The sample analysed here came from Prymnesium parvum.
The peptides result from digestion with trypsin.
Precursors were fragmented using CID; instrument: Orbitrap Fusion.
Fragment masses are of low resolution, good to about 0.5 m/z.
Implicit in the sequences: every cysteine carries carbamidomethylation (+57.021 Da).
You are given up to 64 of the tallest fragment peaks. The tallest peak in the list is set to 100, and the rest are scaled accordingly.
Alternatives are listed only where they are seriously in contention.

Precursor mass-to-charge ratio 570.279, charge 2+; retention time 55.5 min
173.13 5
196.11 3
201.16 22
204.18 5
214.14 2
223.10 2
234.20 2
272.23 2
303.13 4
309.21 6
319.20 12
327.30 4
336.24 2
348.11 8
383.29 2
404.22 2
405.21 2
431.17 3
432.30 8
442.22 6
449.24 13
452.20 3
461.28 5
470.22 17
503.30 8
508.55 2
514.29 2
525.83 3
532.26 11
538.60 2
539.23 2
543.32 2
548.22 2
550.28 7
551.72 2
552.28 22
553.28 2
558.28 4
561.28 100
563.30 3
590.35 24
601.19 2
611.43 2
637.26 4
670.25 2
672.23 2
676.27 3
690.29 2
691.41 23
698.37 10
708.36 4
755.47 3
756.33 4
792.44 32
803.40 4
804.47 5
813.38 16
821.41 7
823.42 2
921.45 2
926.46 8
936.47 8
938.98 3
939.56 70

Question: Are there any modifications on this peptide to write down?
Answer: No, none to report.

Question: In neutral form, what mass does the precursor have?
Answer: Mass (neutral) 1138.543 Da, computed as (m/z − 1.00728) × 2.

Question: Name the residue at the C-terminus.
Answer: Lysine, i.e. K.

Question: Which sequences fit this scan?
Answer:
* AEFTTSALDGK (almost certain)

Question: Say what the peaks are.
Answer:
precursor-H2O++ 561.28
y9+ 939.56
y8+ 792.44
y6+ 590.35
y7+ 691.41
b2+ 201.16
y9++ 470.22
b4+ 449.24
y3+ 319.20
b5-H2O+ 532.26
y4+ 432.30
b3+ 348.11
y5+ 503.30
b9+ 936.47
b5+ 550.28
b8+ 821.41
a2+ 173.13
y2+ 204.18
b6+ 637.26
b7+ 708.36
b8-H2O+ 803.40
b4-H2O+ 431.17
y9-H2O+ 921.45
b7-H2O+ 690.29

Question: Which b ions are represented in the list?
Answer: b2, b3, b4, b5, b6, b7, b8 and b9.